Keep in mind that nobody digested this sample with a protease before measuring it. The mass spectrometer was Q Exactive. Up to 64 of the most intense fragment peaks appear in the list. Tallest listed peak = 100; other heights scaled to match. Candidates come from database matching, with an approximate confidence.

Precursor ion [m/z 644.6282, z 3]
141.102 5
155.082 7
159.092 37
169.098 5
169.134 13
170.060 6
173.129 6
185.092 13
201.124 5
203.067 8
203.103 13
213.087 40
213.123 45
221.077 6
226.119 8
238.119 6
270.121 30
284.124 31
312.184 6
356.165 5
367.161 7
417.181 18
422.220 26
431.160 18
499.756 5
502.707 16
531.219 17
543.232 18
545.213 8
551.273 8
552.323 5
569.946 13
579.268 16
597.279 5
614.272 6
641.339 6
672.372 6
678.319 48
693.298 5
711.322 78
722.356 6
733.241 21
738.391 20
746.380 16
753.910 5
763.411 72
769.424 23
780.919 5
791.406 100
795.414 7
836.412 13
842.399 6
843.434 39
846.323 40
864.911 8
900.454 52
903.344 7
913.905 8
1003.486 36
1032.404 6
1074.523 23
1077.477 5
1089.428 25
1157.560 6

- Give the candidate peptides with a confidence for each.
  #1 ARETYGLPDAM[Oxidation]PASWHN - 0.99

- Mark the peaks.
  y2 at 270.121, y4 at 543.232, y5 at 614.272, y6 at 711.322, y6++ at 356.165, b6 at 678.319, b7 at 791.406, b9 at 1003.486, b10 at 1074.523, y10-CH4SO at 1077.477, b11-CH4SO at 1157.560, a7 at 763.411, int. PDA at 284.124, int. PDAM[Oxidation] at 431.160, int. PASWH at 579.268, imm(W) at 159.092

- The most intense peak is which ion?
  The signal at m/z 791.406 corresponds to b7, namely the first 7 residues (ARETYGL), charge 1+.

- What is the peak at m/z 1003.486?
  For m/z 1003.486, the assignment is b9: the first 9 residues (ARETYGLPD), charge 1+.